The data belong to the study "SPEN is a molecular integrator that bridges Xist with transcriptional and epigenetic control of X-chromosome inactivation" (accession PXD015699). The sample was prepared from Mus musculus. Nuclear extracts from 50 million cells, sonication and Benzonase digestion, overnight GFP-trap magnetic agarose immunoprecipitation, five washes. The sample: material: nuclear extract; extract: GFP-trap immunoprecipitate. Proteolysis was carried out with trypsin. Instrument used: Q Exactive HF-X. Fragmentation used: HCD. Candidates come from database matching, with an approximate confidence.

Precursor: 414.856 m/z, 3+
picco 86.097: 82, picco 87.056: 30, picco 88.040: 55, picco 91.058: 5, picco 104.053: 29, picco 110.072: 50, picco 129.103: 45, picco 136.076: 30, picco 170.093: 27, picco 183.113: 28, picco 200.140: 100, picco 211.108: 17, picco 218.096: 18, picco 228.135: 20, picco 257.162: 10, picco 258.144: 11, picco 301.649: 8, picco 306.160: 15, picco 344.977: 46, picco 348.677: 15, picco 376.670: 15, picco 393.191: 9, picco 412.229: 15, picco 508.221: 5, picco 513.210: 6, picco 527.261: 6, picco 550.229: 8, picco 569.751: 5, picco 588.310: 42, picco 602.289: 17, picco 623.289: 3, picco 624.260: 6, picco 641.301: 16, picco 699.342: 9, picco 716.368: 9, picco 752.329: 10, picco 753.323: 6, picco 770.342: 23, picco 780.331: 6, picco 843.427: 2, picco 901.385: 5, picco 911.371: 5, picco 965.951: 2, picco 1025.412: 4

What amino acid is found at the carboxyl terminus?
Lysine (K).

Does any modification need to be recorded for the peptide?
No reportable modification.

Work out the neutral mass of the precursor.
First m/z − 1.00728, then × 3: 1241.546 Da.

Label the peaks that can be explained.
412.229 y3, 527.261 y4, 641.301 y5, 770.342 y6, 901.385 y7, 508.221 y8++, 228.135 b2, 129.103 y1-H2O, 257.162 y2-H2O, 258.144 y2-NH3, 623.289 y5-H2O, 752.329 y6-H2O, 753.323 y6-NH3, 376.670 y6-H2O++, 211.108 b2-NH3, 87.056 a1, 200.140 a2, 86.097 imm(L/I), 88.040 imm(D), 104.053 imm(M), 110.072 imm(H)

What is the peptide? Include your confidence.
NLNMENDHQK, 99%

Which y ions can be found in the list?
y3, y4, y5, y6, y7 and y8.

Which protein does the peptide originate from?
Protein BEX1 (Bex1, Q9R224), residues 10 to 19.

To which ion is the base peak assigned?
The ion a2 accounts for m/z 200.140: the first 2 residues (NL), charge 1+, minus CO.